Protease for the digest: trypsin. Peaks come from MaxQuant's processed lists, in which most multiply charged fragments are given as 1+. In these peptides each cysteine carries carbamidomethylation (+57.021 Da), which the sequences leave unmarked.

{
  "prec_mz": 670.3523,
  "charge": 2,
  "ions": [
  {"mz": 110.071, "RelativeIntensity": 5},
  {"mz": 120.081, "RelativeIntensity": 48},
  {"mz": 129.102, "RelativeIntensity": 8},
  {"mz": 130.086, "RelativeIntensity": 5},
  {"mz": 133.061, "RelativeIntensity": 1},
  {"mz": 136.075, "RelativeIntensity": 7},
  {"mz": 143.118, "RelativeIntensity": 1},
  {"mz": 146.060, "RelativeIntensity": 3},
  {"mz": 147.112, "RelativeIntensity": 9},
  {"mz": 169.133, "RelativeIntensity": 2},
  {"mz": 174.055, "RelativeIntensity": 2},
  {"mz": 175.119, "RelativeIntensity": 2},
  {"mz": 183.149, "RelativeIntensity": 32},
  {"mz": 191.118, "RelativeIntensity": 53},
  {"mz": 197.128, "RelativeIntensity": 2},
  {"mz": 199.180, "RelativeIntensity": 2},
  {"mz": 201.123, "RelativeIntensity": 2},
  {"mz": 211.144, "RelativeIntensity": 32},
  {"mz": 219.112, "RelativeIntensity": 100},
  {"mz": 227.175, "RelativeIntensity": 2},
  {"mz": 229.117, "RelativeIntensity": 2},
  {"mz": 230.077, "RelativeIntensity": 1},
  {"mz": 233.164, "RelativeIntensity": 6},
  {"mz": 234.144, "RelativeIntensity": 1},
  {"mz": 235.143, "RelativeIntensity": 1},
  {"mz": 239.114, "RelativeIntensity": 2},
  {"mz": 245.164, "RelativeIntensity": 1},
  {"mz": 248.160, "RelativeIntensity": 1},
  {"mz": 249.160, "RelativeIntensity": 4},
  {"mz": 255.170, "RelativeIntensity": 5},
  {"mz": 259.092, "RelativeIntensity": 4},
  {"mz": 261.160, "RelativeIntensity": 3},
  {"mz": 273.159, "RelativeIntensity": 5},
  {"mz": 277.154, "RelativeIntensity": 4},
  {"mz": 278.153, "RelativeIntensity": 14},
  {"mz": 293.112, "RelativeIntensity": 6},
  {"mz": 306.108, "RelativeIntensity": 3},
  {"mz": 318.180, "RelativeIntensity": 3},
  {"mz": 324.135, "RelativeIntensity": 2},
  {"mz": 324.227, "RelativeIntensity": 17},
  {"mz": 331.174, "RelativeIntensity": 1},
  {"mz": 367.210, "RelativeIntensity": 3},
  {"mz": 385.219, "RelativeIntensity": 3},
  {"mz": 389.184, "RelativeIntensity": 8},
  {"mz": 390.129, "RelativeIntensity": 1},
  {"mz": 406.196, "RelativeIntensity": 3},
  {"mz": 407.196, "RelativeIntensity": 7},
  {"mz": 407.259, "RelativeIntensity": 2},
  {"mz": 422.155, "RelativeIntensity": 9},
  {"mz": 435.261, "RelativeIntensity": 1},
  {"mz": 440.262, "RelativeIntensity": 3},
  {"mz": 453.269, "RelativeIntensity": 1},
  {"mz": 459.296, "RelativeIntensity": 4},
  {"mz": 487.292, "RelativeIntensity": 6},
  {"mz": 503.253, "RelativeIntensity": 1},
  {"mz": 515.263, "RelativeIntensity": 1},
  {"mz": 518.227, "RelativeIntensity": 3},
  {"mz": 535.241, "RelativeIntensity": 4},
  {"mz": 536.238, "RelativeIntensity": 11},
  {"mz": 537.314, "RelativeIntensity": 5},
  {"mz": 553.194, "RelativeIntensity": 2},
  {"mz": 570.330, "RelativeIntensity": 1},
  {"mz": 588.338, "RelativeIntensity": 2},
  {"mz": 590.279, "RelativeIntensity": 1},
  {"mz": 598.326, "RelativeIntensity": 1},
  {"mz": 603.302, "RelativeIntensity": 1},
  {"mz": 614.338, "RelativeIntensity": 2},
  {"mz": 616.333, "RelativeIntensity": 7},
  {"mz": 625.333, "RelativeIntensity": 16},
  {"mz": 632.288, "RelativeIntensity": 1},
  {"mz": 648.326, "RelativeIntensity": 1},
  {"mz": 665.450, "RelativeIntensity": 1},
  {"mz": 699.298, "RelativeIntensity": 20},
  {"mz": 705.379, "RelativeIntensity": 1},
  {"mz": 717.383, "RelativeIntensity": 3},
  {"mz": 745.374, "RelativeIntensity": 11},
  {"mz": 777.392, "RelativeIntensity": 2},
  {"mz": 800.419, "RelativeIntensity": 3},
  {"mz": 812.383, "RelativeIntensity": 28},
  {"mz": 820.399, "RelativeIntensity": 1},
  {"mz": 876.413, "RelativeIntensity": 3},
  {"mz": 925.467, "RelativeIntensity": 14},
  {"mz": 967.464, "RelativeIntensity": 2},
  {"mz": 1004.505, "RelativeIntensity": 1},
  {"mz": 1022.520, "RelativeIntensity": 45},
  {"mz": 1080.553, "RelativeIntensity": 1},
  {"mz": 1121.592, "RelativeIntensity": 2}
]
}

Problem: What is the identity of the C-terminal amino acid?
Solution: That is lysine (K).

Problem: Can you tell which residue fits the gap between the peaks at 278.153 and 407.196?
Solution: The interval measures 129.043 and matches glutamate (E), residue mass 129.043.

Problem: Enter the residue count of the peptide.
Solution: 11 residues in total.

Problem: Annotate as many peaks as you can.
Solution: y1 +K at 147.112, y2 +M at 278.153, y3 +E at 407.196, y4 +E at 536.238, y5 +Y at 699.298, y6 +L at 812.383, y7 +L at 925.467, y8 +P at 1022.520, y9 +V at 1121.592, b2 +FA at 219.112, b3 +V at 318.180, y1-H2O at 129.102, y1-NH3 at 130.086, y3-H2O at 389.184, y4-H2O at 518.227, y8-H2O at 1004.505, y8-NH3 2+ at 503.253, a2 at 191.118, internal VP-CO at 169.133, internal PL-CO at 183.149, internal VP at 197.128, internal LL-CO at 199.180, internal PL at 211.144, internal LL at 227.175, internal LY-CO at 249.160, internal EE at 259.092, internal LY at 277.154, internal YE at 293.112, internal PLL at 324.227, internal LYE at 406.196, internal YEE at 422.155, internal PLLY at 487.292, internal LYEE at 535.241, internal YEEM at 553.194, internal PLLYE at 616.333, internal PLLYEE at 745.374, Imm-F at 120.081, Imm-Y at 136.075

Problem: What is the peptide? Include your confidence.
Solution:
1. FAVPLLYEEMK - 99%

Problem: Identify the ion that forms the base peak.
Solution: The peak at m/z 219.112 is the ion b2, which here means the first 2 residues (FA), charge 1+.